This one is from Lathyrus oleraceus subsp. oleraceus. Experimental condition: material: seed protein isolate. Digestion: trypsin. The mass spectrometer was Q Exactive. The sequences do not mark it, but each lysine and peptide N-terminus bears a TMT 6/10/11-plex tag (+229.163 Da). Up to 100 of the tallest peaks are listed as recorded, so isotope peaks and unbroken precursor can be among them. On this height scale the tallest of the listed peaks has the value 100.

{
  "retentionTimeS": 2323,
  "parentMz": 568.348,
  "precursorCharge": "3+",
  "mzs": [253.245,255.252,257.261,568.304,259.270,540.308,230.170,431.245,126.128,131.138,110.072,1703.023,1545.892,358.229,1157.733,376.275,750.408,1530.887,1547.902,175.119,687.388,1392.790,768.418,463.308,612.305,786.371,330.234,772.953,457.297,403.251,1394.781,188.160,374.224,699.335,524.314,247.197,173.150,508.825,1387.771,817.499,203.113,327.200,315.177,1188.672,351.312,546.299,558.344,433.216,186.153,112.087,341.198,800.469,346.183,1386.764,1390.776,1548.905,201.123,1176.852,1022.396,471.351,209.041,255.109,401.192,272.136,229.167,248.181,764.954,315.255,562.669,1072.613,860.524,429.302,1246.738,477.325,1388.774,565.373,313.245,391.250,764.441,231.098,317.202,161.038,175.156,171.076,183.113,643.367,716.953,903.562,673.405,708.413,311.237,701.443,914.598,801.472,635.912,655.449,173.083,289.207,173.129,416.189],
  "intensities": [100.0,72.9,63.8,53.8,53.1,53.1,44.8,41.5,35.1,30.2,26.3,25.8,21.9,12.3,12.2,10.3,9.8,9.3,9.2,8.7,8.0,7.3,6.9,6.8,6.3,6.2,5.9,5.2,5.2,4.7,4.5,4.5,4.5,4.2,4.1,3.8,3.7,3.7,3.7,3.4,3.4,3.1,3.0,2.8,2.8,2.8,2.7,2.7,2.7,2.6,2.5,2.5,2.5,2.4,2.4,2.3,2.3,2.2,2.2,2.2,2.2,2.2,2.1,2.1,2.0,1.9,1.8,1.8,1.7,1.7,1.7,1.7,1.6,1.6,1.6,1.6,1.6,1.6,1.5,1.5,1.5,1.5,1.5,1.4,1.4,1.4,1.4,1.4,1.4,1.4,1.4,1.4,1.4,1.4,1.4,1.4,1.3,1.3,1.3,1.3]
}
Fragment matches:
- 112.087: Imm-R-NH3
- 126.128: reporter
- 131.138: reporter
- 175.119: y1
- 230.170: cleaved tag
- 272.136: y2-NH3
- 330.234: a1
- 346.183: y3
- 358.229: b1
- 416.189: y4-NH3
- 429.302: a2
- 433.216: y4
- 457.297: b2
- 508.825: y7(2+)
- 546.299: y5
- 558.344: b3
- 562.669: p-NH3(3+)
- 635.912: b7(2+)
- 673.405: y10(2+)
- 687.388: b4
- 764.954: b10(2+)
- 800.469: b5
- 801.472: b5 isotope
- 903.562: y6
- 1157.733: b6
- 1246.738: y9
- 1703.023: p
Leading candidate: QVTELKLSGNR (90%)
Modified residues: only the fixed ones
Chemical formula: C68[13C]8H133N19[15N]2O22
Calculated monoisotopic mass: 1702.0143 Da
Intensity explained: 25%
Backbone bonds with an ion: 9 of 10
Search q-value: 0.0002
Order taken from the database: G9-N10